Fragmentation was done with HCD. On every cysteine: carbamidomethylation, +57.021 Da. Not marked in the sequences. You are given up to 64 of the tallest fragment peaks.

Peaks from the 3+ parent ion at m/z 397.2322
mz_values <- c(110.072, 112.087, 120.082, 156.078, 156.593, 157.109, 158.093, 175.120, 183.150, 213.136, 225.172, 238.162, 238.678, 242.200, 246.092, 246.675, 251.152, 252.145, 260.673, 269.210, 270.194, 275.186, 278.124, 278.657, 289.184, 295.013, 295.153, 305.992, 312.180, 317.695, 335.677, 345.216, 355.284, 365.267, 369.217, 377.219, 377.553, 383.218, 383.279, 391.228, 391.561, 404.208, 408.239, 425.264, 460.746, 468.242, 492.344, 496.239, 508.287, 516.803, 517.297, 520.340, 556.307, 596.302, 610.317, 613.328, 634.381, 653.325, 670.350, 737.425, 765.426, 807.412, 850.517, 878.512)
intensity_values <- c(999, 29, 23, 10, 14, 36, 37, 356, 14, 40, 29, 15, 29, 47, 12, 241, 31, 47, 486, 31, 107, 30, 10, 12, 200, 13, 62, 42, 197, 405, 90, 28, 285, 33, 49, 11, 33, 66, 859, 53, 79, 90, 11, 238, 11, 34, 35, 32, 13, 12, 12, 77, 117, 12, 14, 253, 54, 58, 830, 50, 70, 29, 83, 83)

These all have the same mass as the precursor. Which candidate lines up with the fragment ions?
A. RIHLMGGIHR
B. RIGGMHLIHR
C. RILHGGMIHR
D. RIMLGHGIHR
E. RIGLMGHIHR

RILHGGMIHR (C). The number of matched b and y ions is 16 for A, 12 for B, 25 for C, 12 for D and 12 for E.

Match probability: 99%
Fragment annotation: 110.072 Imm-H; 112.087 Imm-R-NH3; 156.593 y(2)²⁺; 157.109 y(1)-H2O; 158.093 y(1)-NH3; 175.120 y(1); 213.136 y(3)²⁺; 242.200 a(2); 246.092 int. GGM; 251.152 int. LH; 260.673 b(4)²⁺; 270.194 b(2); 278.657 y(4)²⁺; 289.184 b(5)²⁺; 295.153 y(2)-NH3; 312.180 y(2); 317.695 b(6)²⁺; 335.677 y(6)²⁺; 355.284 a(3); 365.267 b(3)-H2O; 383.218 b(7)²⁺; 383.279 b(3); 391.228 prec-H2O³⁺; 391.561 prec-NH3³⁺; 404.208 y(7)²⁺; 408.239 y(3)-NH3; 425.264 y(3); 460.746 y(8)²⁺; 492.344 a(4); 508.287 b(9)²⁺; 517.297 y(9)²⁺; 520.340 b(4); 556.307 y(4); 596.302 y(5)-NH3; 613.328 y(5); 634.381 b(6); 653.325 y(6)-NH3; 670.350 y(6); 737.425 a(7); 765.426 b(7); 807.412 y(7); 850.517 a(8); 878.512 b(8)